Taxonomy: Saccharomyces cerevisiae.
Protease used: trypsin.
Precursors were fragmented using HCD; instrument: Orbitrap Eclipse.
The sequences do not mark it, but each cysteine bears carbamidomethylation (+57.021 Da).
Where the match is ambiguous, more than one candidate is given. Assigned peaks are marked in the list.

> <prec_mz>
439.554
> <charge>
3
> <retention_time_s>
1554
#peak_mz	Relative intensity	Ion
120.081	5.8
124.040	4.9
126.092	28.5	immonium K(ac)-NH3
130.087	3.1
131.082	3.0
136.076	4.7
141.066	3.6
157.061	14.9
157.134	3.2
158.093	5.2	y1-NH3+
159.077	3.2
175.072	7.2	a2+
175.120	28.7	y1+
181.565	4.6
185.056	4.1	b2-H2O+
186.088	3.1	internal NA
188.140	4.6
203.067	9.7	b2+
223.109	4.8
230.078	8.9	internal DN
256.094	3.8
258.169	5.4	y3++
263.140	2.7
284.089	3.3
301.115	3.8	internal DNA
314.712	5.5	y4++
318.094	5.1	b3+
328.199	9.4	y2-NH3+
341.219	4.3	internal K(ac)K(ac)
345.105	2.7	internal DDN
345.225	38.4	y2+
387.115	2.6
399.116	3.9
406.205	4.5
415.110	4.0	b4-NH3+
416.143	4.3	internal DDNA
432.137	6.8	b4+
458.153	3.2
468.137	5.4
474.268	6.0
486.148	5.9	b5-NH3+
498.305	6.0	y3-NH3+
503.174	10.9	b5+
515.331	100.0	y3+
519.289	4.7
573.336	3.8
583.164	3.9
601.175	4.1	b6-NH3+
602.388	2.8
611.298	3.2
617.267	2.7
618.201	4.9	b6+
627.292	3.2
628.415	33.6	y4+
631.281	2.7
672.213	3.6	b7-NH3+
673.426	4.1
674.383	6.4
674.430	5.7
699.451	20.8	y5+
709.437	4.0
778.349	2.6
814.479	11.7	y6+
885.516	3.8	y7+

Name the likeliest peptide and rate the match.
* SDDNADALK(ac)K(ac)R | 0.90

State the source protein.
Adenylate kinase (ADK1, P07170), residues 168 to 178.

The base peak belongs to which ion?
The peak at m/z 515.331 is assigned to y3+, which represents the last 3 residues (KKR), charge 1+.

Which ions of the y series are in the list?
y1, y2, y3, y4, y5, y6 and y7.